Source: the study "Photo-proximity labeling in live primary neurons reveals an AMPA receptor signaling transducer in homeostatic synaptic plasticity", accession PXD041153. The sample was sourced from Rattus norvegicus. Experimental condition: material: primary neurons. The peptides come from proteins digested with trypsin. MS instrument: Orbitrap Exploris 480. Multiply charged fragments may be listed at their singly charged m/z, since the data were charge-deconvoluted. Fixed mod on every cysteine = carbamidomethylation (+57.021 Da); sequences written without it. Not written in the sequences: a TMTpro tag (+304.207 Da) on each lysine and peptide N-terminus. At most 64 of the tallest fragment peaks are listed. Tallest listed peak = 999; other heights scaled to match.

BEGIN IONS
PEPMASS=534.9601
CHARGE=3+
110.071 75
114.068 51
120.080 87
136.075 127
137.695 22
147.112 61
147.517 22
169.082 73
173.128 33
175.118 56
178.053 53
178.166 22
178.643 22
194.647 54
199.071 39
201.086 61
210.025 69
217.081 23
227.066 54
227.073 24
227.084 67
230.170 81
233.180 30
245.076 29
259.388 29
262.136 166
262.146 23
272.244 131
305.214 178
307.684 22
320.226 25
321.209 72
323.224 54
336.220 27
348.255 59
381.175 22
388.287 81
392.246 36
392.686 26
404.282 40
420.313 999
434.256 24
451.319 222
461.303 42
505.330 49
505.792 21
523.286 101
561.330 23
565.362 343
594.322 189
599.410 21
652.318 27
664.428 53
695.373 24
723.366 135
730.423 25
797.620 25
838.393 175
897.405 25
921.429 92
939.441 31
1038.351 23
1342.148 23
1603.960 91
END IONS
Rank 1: SMAEDTVNK
Confidence: confident
Elemental formula: C55[13C]14H117N13[15N]4O23S; Calculated monoisotopic mass: 1601.8580 Da; Precursor error: +0.3 ppm; Matched intensity: 31%; From protein: Glycerol-3-phosphate dehydrogenase, mitochondrial (Gpd2, P35571); Position in protein: 442-450; Species: Rattus norvegicus
Labelled peaks: 305.214 whole tag | 392.246 b1 | 451.319 y1 | 523.286 b2 | 565.362 y2 | 594.322 b3 | 664.428 y3 | 695.373 a4 | 723.366 b4 | 838.393 b5 | 921.429 b6-H2O | 939.441 b6